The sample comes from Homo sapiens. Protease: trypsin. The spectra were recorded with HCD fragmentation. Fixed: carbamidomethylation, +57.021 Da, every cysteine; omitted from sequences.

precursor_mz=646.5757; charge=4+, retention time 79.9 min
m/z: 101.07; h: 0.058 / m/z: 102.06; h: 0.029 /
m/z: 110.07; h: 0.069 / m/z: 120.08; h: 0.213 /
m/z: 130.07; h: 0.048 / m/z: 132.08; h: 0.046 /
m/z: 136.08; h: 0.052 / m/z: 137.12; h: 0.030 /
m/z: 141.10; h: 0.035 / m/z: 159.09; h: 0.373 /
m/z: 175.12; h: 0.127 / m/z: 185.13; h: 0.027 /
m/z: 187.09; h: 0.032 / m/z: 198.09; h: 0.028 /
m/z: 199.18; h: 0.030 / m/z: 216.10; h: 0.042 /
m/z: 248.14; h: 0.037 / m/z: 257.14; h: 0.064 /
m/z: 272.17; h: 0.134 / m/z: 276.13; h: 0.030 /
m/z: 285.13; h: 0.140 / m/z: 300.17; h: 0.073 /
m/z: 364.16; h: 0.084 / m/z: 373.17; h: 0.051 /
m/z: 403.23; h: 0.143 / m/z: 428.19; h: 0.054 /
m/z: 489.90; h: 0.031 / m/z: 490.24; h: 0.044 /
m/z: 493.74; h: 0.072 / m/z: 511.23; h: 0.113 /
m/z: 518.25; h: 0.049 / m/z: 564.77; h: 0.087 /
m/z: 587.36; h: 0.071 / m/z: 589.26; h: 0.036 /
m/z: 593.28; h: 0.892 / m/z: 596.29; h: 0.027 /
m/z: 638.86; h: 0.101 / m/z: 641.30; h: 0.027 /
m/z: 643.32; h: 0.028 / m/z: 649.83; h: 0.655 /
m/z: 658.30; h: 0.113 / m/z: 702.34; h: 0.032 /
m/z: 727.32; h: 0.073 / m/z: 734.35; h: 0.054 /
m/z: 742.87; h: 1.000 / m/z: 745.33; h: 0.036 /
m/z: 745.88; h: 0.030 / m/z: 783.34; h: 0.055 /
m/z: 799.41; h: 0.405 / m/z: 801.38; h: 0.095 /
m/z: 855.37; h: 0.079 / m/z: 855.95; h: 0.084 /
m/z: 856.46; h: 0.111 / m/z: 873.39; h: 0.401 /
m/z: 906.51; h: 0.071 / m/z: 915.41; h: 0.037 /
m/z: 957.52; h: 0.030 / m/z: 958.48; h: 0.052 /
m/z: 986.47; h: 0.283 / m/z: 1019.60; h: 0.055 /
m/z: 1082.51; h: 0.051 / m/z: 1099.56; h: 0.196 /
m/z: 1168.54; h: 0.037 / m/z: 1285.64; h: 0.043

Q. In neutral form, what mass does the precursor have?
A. The neutral mass is 2582.274 Da, from (m/z − 1.00728) × 4.

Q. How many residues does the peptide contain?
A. 22 residues in total.

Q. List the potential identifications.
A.
#1 HFPEFSQILWIGGRNPGEDVER: 99%

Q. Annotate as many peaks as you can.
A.
101.07	immonium Q
102.06	immonium E
110.07	immonium H
120.08	immonium F
159.09	immonium W
175.12	y1
198.09	internal SQ-H2O
216.10	internal SQ
257.14	a2
272.17	internal LW-CO
285.13	b2
300.17	internal LW
364.16	b6-H2O(2+)
373.17	b6(2+)
403.23	y3
428.19	b7-H2O(2+)
493.74	b8(2+)
511.23	b4
518.25	y4
564.77	y10(2+)
593.28	y11(2+)
643.32	b10(2+)
649.83	y12(2+)
658.30	b5
702.34	internal PEFSQI
727.32	b6-H2O
734.35	y13-NH3(2+)
742.87	y13(2+)
745.33	b6
799.41	y14(2+)
801.38	y7
855.37	b7-H2O
855.95	y15(2+)
873.39	b7
915.41	y8
958.48	a8
986.47	b8
1099.56	b9
1168.54	y11-NH3
1285.64	b10

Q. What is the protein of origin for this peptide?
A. ATP-dependent RNA helicase DDX55 (DDX55, Q8NHQ9), residues 108 to 129.